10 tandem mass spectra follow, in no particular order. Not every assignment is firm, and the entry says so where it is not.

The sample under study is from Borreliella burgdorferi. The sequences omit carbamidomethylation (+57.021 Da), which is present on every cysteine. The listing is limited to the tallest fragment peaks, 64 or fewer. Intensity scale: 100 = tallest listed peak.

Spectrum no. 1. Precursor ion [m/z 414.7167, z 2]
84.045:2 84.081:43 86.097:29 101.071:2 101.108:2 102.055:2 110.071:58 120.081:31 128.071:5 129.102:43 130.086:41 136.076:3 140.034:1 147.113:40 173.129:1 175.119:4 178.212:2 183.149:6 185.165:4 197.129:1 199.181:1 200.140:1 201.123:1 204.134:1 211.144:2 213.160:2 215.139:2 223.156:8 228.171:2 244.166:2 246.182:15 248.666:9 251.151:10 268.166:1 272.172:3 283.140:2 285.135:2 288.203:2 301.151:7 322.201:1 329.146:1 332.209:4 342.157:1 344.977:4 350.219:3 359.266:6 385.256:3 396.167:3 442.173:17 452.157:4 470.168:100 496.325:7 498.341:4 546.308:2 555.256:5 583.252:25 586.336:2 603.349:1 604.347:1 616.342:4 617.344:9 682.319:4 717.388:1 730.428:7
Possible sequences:
1) S(+79.97)KSSIVK (low)
2) SKS(+79.97)SIVK (very low)
3) SKSS(+79.97)IVK (very low)
The peaks do not settle the modification site.
Annotated peaks for the first candidate:
- 84.081: imm. K-NH3
- 86.097: imm. L/I
- 101.108: imm. K
- 129.102: y1-H2O
- 130.086: y1-NH3
- 147.113: y1
- 173.129: int. SI-CO
- 185.165: int. IV-CO
- 201.123: int. SI
- 213.160: int. IV
- 215.139: y4-NH3^2
- 228.171: y2-H2O
- 246.182: y2
- 359.266: y3
- 442.173: a4
- 452.157: b4-H2O
- 470.168: b4
- 555.256: a5
- 583.252: b5
- 682.319: b6

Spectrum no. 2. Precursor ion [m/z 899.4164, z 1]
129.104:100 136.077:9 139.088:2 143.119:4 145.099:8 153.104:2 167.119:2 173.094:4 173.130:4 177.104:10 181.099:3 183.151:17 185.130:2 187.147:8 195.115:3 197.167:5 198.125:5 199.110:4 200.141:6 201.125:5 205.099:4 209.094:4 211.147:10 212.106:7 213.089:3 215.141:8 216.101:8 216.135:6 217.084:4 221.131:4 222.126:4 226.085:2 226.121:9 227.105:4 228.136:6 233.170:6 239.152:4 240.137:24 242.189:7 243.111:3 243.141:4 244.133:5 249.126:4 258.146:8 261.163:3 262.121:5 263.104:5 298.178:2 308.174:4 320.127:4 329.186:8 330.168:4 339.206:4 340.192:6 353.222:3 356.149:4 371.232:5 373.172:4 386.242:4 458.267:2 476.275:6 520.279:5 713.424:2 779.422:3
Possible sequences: no peptide assigned

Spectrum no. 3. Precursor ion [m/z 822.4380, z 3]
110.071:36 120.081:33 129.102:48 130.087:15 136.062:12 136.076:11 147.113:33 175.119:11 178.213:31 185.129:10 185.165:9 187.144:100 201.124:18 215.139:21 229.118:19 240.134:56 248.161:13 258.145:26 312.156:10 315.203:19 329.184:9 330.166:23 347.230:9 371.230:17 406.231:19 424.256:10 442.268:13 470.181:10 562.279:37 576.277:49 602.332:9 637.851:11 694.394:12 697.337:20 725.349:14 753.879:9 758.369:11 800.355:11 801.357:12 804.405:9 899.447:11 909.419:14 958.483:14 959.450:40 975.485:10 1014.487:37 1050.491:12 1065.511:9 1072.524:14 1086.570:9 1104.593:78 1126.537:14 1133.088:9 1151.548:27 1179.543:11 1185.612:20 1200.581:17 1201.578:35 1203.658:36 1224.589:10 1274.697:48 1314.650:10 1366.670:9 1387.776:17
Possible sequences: no confident match

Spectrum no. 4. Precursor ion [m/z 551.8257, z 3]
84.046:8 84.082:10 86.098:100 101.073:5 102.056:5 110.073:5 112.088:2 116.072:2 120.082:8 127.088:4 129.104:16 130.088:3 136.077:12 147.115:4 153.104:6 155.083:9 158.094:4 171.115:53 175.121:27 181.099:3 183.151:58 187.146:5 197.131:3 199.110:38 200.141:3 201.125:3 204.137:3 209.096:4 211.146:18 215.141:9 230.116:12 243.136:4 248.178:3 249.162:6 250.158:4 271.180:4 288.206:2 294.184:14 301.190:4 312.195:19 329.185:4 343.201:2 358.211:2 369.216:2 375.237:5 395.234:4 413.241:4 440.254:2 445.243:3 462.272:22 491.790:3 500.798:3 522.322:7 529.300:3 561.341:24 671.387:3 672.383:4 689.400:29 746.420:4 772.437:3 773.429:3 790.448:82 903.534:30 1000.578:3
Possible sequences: unidentified

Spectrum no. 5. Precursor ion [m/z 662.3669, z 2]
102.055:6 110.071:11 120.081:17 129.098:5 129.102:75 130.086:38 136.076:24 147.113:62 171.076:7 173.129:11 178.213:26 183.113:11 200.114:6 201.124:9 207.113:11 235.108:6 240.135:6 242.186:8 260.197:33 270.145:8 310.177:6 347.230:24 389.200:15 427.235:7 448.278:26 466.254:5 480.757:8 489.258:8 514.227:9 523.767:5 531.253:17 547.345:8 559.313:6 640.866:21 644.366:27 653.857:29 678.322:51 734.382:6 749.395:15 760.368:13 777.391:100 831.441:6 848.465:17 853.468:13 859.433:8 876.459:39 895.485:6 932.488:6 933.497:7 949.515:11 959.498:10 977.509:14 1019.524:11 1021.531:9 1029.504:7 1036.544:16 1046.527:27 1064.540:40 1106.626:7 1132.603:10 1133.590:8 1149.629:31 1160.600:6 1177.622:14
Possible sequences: no peptide assigned

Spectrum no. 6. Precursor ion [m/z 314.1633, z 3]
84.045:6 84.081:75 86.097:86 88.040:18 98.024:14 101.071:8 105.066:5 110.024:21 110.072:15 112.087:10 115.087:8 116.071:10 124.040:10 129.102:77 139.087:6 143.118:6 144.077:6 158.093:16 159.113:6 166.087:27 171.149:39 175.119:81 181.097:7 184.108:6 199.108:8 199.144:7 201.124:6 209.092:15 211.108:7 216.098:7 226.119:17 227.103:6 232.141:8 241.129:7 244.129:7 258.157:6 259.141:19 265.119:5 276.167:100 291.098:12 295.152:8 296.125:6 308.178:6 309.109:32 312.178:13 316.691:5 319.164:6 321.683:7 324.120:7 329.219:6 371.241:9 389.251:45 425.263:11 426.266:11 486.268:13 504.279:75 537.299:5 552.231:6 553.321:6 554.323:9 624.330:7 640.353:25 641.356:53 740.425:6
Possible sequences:
1) KT(+79.97)ELITR (very high)
Monoisotopic mass: 939.4790 Da
Matched intensity: 39%
Annotated peaks:
- 84.045: imm. E-H2O
- 84.081: imm. K-NH3
- 86.097: imm. L/I
- 112.087: imm. R-NH3
- 158.093: y1-NH3
- 175.119: y1
- 258.157: y2-H2O
- 259.141: y2-NH3
- 276.167: y2
- 371.241: y3-H2O
- 389.251: y3
- 552.231: b4

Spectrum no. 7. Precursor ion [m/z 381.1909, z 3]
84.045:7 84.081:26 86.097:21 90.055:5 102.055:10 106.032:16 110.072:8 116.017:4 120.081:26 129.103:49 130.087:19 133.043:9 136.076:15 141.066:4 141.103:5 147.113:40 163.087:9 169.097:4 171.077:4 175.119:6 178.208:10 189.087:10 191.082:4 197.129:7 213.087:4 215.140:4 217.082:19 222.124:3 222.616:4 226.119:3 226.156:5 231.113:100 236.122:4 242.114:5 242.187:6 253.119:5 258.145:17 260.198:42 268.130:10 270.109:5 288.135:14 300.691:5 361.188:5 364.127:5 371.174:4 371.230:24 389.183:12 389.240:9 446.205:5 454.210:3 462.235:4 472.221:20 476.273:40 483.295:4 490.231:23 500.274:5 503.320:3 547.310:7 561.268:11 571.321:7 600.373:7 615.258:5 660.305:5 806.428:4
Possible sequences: unidentified

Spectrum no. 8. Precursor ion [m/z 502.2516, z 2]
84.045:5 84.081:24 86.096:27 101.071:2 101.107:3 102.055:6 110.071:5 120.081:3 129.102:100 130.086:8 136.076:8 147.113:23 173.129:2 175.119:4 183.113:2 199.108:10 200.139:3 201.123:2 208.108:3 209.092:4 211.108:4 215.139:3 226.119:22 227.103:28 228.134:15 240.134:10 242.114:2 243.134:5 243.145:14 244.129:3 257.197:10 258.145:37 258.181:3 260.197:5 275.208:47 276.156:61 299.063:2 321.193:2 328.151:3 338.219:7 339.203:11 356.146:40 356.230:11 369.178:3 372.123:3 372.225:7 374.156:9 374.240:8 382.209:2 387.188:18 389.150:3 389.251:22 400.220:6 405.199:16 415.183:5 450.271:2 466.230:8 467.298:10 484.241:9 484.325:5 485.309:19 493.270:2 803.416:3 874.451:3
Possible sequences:
1) KY(+79.97)EINKK with an M+1 precursor (very high)
Monoisotopic mass: 1001.4947 Da
Matched intensity: 49%
Annotated peaks:
- 84.045: imm. E-H2O
- 84.081: imm. K-NH3
- 86.096: imm. L/I
- 101.107: a1
- 102.055: imm. E
- 129.102: y1-H2O
- 130.086: y1-NH3
- 136.076: imm. Y
- 147.113: y1
- 257.197: y2-H2O
- 258.181: y2-NH3
- 275.208: y2
- 356.146: b5-NH3^2
- 356.230: int. INK
- 372.123: b2
- 372.225: y3-NH3
- 389.251: y3
- 484.325: y4-H2O
- 485.309: y4-NH3

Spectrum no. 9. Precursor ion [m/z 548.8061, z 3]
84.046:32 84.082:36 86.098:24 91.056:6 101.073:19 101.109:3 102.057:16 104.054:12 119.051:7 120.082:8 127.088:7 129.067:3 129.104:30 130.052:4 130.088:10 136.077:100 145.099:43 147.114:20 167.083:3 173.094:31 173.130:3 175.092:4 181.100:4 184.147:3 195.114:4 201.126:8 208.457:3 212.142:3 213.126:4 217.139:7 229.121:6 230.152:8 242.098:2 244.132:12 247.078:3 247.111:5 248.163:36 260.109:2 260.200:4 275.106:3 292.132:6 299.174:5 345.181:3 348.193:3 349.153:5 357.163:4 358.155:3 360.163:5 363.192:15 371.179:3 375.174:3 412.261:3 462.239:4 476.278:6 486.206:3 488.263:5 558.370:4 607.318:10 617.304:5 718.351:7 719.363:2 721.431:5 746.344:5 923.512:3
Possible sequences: no confident match

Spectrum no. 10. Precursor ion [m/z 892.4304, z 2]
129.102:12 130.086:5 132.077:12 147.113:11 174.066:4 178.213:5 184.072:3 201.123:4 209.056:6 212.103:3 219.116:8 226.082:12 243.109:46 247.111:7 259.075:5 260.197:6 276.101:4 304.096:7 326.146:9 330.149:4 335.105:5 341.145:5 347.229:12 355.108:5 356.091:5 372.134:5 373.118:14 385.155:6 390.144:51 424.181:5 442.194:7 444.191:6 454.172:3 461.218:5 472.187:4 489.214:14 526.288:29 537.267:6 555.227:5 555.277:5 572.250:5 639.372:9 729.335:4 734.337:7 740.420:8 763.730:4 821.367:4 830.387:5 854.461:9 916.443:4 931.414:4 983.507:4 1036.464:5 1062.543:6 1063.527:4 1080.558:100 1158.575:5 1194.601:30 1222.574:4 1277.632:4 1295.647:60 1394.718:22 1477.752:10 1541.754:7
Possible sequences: unidentified